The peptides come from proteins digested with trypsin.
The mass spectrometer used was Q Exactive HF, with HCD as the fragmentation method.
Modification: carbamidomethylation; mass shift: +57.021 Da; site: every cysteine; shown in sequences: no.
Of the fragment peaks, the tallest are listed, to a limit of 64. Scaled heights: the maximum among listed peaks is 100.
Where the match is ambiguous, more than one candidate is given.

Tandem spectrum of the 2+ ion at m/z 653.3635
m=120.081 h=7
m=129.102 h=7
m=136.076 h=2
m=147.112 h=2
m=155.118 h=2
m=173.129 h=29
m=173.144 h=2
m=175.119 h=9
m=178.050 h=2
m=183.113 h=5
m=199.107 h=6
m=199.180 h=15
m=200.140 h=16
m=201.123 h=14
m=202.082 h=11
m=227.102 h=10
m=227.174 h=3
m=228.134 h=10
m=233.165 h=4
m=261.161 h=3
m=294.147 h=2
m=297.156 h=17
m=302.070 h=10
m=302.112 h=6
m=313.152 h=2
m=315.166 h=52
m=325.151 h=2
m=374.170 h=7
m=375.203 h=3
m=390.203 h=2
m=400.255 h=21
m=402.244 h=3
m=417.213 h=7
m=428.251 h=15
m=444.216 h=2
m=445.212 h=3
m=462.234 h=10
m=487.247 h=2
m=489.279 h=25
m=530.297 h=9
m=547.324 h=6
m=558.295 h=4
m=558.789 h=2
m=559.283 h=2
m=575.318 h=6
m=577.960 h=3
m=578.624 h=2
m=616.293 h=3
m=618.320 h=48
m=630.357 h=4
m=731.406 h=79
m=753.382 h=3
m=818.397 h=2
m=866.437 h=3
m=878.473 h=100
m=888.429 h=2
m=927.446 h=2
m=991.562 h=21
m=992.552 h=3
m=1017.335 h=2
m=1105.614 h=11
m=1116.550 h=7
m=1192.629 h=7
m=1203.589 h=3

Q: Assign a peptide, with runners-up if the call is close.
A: LSNLFIESNIR, very strong

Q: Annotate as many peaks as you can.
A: 120.081 is imm. F, 173.129 is a2, 175.119 is y1, 183.113 is b2-H2O, 200.140 is int(NL-CO), 201.123 is b2, 202.082 is int(SN), 228.134 is int(NL), 233.165 is int(LF-CO), 261.161 is int(LF), 297.156 is b3-H2O, 315.166 is b3, 375.203 is int(NLF), 390.203 is int(FIE), 400.255 is a4, 402.244 is y3, 428.251 is b4, 462.234 is int(SNLF), 489.279 is y4, 547.324 is a5, 558.295 is b5-NH3, 575.318 is b5, 618.320 is y5, 731.406 is y6, 878.473 is y7, 991.562 is y8, 1192.629 is y10